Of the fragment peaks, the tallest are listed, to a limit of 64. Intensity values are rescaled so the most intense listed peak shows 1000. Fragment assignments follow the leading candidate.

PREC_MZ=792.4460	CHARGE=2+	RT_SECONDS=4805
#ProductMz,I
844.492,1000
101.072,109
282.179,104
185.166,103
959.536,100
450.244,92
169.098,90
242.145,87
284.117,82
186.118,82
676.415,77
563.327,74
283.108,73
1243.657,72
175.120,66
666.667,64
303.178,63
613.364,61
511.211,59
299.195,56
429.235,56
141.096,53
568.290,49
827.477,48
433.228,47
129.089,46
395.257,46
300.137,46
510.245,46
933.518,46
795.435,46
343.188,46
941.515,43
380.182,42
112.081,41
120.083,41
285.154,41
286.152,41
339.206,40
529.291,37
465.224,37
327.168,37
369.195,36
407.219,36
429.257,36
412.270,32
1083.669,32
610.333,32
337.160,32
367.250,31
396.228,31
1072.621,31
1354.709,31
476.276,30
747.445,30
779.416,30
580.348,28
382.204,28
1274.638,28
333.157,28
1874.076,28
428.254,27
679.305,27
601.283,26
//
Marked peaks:
175.120 y1 +R
303.178 y3 +AG
450.244 y4 +F
563.327 y5 +L
676.415 y6 +L
747.445 y7 +A
844.492 y8 +P
959.536 y9 +D
1072.621 y10 +L
1243.657 y12 +GN
286.152 y3-NH3
433.228 y4-NH3
827.477 y8-NH3
941.515 y9-H2O
1354.709 y13-NH3
185.166 a2
169.098 internal PA
282.179 internal PAL
285.154 internal GNL
101.072 Q immonium
120.083 F immonium
Proposed sequence: VLQGNLDPALLFAGR 99%
Chemical formula: C72H118N20O20
Precursor mass error: -3.6 ppm
Intensity explained: 55%
From protein: Uroporphyrinogen decarboxylase (hemE, Q8NT75)
Order not fixed by the main ion series: V1-Q3, G4-N5, A13-G14

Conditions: Species sampled: Corynebacterium glutamicum ATCC 13032. Sample details: strain: ATCC 13032; genotype: wild type; material: cells; medium: glucose minimal medium; time: late exponential phase; treatment: regular iron; dose: 36 µM iron. Cleaved with trypsin. Spectra from TripleTOF 6600.